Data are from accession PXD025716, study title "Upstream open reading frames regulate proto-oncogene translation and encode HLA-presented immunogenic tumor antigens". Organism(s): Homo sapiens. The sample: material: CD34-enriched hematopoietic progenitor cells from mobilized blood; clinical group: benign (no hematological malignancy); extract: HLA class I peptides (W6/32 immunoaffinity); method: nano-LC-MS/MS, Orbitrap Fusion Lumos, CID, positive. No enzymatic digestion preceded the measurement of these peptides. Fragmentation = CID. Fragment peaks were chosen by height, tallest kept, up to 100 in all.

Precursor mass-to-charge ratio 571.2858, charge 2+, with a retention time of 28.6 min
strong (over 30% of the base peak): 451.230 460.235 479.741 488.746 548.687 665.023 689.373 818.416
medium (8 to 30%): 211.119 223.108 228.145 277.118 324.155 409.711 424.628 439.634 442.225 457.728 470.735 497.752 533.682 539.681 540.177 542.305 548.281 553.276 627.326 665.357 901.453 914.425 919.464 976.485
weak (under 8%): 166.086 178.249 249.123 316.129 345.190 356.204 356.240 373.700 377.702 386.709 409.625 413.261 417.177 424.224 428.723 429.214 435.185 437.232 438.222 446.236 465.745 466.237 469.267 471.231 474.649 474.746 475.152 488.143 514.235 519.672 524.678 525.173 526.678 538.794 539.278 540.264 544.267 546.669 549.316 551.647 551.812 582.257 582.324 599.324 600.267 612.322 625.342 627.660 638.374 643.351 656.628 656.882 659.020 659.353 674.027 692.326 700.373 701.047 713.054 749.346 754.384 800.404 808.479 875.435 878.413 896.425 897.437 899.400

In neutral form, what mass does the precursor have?
First m/z − 1.00728, then × 2: 1140.557 Da.

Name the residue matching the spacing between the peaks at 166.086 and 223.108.
That is a gap of 57.022, so it matches glycine (G) (residue mass 57.021).

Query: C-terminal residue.
That is phenylalanine (F).

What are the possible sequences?
  ARKGEFETGF | 99%

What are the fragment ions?
y1 at 166.086, y2 at 223.108, y3 at 324.155, y5 at 600.267, y8 at 914.425, b2 at 228.145, b3 at 356.240, b4 at 413.261, b5 at 542.305, b6 at 689.373, b6 2+ at 345.190, b7 at 818.416, b7 2+ at 409.711, b8 at 919.464, b8 2+ at 460.235, b9 at 976.485, b9 2+ at 488.746, y4-H2O at 435.185, y5-H2O at 582.257, b2-NH3 at 211.119, b7-H2O at 800.404, b8-H2O at 901.453, b8-H2O 2+ at 451.230, b9-H2O 2+ at 479.741, internal-EF-CO at 249.123, internal-EF at 277.118

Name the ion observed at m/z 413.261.
m/z 413.261 is b4: the first 4 residues (ARKG), charge 1+.